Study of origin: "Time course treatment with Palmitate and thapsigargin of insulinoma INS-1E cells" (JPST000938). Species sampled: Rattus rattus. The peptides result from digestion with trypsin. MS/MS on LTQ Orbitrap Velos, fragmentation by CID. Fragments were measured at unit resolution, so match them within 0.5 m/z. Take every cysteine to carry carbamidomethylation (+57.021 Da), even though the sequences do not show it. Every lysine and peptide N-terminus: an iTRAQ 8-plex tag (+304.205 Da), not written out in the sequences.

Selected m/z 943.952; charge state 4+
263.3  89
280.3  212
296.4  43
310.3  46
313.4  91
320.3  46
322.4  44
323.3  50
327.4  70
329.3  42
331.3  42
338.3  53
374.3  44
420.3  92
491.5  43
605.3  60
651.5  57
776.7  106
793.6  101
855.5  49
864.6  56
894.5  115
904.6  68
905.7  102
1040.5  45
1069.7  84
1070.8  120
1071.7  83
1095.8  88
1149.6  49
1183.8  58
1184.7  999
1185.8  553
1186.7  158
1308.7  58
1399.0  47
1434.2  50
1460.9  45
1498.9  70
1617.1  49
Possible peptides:
#1 DANSTEFDPNTPVPLVIDM[Oxidation]PEHNPGDLGGTM[Oxidation]R (85%)
#2 something else (15%)
PTMs: oxidation on M19 and oxidation on M31; Elemental formula: C153[13C]7H250N43[15N]O57S2; Matched intensity: 53%; Bonds covered: 7 of 31; Protein: CTP synthase 2 (Ctps2, Q5U2N0); Residues: 418-449; Precursor neutral mass: 3771.779 Da; Order not fixed by the main ion series: S4-T5, E6-F7, P9-T30, M31-R32
Fragment ions: 322.4 y2; 420.3 b1; 491.5 b2; 605.3 b3; 793.6 b5; 894.5 a6; 904.6 b6-H2O; 905.7 b6-NH3; 1069.7 b7; 1184.7 b8; 1185.8 b8 iso1